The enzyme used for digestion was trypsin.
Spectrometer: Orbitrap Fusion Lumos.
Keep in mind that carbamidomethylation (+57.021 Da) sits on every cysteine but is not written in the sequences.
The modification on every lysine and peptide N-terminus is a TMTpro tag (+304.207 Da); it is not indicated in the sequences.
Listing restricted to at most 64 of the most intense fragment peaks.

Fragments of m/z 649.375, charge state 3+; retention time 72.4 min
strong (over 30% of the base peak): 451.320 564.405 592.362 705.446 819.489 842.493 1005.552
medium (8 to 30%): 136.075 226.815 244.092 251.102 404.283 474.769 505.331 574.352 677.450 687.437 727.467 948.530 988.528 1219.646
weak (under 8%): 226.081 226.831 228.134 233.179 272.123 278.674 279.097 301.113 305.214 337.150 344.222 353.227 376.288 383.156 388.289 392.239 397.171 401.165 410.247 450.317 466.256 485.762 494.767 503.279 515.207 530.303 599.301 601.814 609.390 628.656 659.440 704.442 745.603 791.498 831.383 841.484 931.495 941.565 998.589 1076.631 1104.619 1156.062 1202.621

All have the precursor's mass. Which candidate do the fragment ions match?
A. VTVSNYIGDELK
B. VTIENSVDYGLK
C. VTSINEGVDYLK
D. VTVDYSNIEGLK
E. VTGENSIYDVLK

C

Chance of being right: 99%
Annotation:
imm. Y	136.075
internal NE-H2O	226.081
internal IN	228.134
internal NE	244.092
internal DY-CO	251.102
internal GVD	272.123
internal DY	279.097
internal NEG	301.113
whole tag	305.214
a1+	376.288
internal EGVD	401.165
b1+	404.283
y1+	451.320
b2+	505.331
y2+	564.405
b3-H2O+	574.352
b3+	592.362
a4+	677.450
b4-H2O+	687.437
b4+	705.446
y3+	727.467
a5+	791.498
b5+	819.489
y4+	842.493
y5+	941.565
b6+	948.530
b7-NH3+	988.528
y6+	998.589
b7+	1005.552
a8+	1076.631
b8+	1104.619
b9-NH3+	1202.621
b9+	1219.646